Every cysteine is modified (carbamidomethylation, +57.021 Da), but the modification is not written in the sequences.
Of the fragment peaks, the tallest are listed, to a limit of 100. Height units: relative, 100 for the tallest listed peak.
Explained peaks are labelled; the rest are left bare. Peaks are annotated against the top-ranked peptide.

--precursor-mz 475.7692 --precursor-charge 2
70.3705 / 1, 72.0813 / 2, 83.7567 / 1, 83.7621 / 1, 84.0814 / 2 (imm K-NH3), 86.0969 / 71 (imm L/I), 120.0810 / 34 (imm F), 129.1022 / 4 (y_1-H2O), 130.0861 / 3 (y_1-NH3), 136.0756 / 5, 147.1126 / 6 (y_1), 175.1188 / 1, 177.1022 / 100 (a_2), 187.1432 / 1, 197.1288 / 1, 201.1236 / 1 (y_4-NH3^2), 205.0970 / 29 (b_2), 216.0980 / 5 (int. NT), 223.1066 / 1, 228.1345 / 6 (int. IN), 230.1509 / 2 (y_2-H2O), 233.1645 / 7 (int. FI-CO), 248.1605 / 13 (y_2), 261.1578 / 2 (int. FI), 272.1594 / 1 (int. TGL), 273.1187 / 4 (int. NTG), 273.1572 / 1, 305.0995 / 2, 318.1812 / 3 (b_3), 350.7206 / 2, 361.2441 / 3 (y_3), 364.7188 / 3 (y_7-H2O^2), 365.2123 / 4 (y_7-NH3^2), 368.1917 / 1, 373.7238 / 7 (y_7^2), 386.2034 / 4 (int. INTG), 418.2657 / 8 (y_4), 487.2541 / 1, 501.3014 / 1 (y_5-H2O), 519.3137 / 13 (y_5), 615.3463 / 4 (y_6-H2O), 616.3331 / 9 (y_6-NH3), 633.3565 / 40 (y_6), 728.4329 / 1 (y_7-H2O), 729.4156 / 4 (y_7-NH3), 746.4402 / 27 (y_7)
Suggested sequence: GFINTGLTK
Confidence: 0.99
Alternative assignments: none
Modifications: none | Molecular formula: C43H71N11O13 | Mass error: +0.6 ppm | Share of listed intensity explained: 95% | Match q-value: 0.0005 | Source protein: Pyrroline-5-carboxylate reductase (PSYICH_LOCUS8527, A0A9P0GCL4) | Position in protein: 23-31 | Species: Psylliodes chrysocephalus | Measured neutral mass: 949.524 Da

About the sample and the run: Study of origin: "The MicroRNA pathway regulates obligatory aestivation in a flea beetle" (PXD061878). The sample derives from Psylliodes chrysocephalus. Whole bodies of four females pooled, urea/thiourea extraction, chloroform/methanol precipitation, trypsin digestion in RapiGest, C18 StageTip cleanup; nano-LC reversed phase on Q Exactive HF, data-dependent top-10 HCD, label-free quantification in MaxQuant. Recorded for this sample: material: whole body, adult females (pool of 4). Peptides were generated by digestion with trypsin. Fragmented by HCD.